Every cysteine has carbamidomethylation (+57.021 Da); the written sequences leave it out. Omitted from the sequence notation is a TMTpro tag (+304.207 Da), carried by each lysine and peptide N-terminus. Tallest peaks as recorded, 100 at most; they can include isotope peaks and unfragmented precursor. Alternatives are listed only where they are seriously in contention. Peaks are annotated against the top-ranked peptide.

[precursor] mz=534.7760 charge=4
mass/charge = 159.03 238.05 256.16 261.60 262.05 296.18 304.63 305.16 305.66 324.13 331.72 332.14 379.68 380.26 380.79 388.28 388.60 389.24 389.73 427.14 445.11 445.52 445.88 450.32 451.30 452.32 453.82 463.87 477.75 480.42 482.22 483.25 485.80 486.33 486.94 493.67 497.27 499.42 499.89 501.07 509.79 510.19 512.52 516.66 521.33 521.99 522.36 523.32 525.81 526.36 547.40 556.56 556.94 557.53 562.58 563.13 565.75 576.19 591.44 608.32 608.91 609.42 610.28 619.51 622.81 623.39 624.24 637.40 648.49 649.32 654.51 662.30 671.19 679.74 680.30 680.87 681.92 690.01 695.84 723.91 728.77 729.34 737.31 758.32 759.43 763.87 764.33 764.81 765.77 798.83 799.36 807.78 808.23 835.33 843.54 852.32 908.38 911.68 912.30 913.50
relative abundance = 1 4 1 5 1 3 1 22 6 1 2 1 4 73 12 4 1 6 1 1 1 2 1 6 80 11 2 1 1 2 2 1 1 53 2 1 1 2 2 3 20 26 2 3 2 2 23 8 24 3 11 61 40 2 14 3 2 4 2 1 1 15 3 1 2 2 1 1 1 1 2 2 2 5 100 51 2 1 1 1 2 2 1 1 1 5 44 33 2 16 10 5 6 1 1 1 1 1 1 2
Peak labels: 451.30 is y1, 522.36 is y2, 609.42 is y3, 305.16 is y3^2, 389.24 is y5^2, 379.68 is b5^2, 565.75 is b8^2, 728.77 is b12^2, 764.33 is b13^2, 807.78 is b14^2, 591.44 is y3-H2O, 556.94 is b8-H2O^2, 798.83 is b14-H2O^2, 680.30 is b11^2 or y4, 452.32 is y1 13C, 523.32 is y2 13C, 610.28 is y3 13C
Sequence: GSTAHDQEGGDPASAK
Reliability: secure
Lower-ranked matches: nothing close
Calculated monoisotopic mass: 2135.0740 Da; Mass error: +0.4 ppm; Bonds covered: 7 of 15; Protein: Uncharacterized protein (KY5_6406c, A0A291QIV9); Position in protein: 139-154; Taxon: Streptomyces formicae; Measured neutral mass: 2135.075 Da

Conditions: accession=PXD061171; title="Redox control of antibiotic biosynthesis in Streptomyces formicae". Sample from Streptomyces formicae. Experimental condition: material: whole-cell biomass; medium: SFM agar; time: 5 days growth. Protease for the digest: trypsin. Which instrument and fragmentation? Orbitrap Eclipse and CID. Low-resolution MS/MS; allow 0.5 m/z on fragment masses.